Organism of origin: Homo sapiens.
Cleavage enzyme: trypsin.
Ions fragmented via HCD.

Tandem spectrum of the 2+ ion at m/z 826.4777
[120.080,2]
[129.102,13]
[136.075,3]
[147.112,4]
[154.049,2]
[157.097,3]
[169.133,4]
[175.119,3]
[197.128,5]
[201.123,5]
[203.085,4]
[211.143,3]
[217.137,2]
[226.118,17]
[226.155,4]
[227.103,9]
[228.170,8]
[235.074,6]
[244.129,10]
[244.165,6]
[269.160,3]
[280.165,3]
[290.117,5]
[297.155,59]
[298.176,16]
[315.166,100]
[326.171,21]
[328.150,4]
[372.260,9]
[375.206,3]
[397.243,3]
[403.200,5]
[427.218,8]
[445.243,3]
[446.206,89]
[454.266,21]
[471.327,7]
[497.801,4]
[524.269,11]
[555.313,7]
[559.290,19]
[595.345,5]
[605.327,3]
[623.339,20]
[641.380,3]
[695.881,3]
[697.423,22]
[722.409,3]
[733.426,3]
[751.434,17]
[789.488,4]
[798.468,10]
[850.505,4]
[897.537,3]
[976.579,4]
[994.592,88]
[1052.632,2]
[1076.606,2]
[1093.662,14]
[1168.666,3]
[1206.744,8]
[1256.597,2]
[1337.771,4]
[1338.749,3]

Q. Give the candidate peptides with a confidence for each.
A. [Carbamyl]-LSAMLVPVTPEVKPK
Match probability: 99%
Runners-up: none

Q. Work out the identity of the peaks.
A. {"129.102": "a1", "147.112": "y1", "157.097": "b1", "169.133": "int(VP-CO)", "197.128": "int(VP)", "201.123": "int(VT)", "203.085": "int(AM)", "226.118": "b2-H2O", "226.155": "y2-H2O", "227.103": "int(PE)", "228.170": "int(VK)", "244.129": "b2", "244.165": "y2", "280.165": "int(PVT-H2O)", "290.117": "int(SAM)", "297.155": "b3-H2O", "298.176": "int(PVT)", "315.166": "b3", "326.171": "int(PEV)", "328.150": "int(TPE)", "372.260": "y3", "397.243": "int(VPVT)", "403.200": "int(SAML)", "427.218": "int(VTPE)", "446.206": "b4", "454.266": "int(PEVK)", "471.327": "y4", "497.801": "y9^2", "524.269": "int(PVTPE)", "559.290": "b5", "623.339": "int(PVTPEV)", "697.423": "y6", "798.468": "y7", "897.537": "y8", "976.579": "y9-H2O", "994.592": "y9", "1093.662": "y10", "1206.744": "y11"}

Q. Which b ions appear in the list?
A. b1, b2, b3, b4 and b5.